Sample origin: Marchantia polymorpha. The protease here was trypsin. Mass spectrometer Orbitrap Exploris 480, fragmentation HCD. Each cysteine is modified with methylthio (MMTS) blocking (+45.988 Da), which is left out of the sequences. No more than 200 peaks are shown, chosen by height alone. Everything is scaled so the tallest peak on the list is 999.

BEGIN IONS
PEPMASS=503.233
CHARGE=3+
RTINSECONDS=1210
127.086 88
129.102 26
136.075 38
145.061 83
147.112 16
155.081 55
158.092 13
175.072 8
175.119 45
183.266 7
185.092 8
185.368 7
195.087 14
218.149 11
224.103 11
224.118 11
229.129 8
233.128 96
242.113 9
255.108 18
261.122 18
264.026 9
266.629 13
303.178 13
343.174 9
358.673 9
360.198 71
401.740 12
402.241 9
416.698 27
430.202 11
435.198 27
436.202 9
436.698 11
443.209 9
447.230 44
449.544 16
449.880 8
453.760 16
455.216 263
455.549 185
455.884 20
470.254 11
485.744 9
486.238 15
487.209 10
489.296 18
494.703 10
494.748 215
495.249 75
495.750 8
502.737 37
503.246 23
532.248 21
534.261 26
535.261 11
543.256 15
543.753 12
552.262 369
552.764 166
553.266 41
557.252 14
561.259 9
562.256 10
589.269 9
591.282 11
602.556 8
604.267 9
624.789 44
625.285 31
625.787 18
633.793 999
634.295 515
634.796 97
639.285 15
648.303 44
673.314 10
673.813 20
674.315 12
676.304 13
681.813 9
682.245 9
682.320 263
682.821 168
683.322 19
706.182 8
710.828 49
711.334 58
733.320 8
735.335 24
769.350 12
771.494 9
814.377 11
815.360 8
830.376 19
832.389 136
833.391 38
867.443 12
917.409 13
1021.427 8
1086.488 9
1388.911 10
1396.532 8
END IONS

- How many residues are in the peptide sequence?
  16 amino acid residues.

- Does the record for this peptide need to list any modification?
  Nope.

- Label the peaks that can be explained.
  175.12 (y1+), 303.18 (y3+), 360.20 (y4+), 447.23 (y5+), 224.12 (y5++), 534.26 (y6+), 591.28 (y7+), 648.30 (y8+), 735.34 (y9+), 832.39 (y10+), 416.70 (y10++), 494.75 (y11++), 552.26 (y12++), 633.79 (y13++), 682.32 (y14++), 455.22 (y14+++), 710.83 (y15++), 145.06 (b2+), 242.11 (b3+), 676.30 (b6+), 917.41 (b9+), 158.09 (y1-NH3+), 229.13 (y2-NH3+), 343.17 (y4-NH3+), 430.20 (y5-NH3+), 814.38 (y10-H2O+), 815.36 (y10-NH3+), 485.74 (y11-H2O++), 486.24 (y11-NH3++), 1086.49 (y12-NH3+), 543.26 (y12-H2O++), 624.79 (y13-H2O++), 673.31 (y14-H2O++), 673.81 (y14-NH3++), 224.10 (b3-H2O+), 127.09 (int(GP-CO)), 155.08 (int(GP)), 175.07 (int(SS)), 185.09 (int(PS)), 233.13 (int(PY-CO)), 261.12 (int(PY)), 435.20 (int(YDR)), 532.25 (int(PYDR)), 136.08 (Imm-Y), 436.20 (int(YDR) isotope), 455.55 (y14+++ isotope), 455.88 (y14+++ 2nd isotope), 495.25 (y11++ isotope), 495.75 (y11++ 2nd isotope), 535.26 (y6+ isotope), 543.75 (y12-H2O++ isotope), 552.76 (y12++ isotope), 553.27 (y12++ 2nd isotope), 634.30 (y13++ isotope), 634.80 (y13++ 2nd isotope), 674.32 (y14-NH3++ isotope), 682.82 (y14++ isotope), 683.32 (y14++ 2nd isotope), 711.33 (y15++ isotope), 833.39 (y10+ isotope)

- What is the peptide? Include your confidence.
  * SGPYDRPSGGSSGGAR [99%]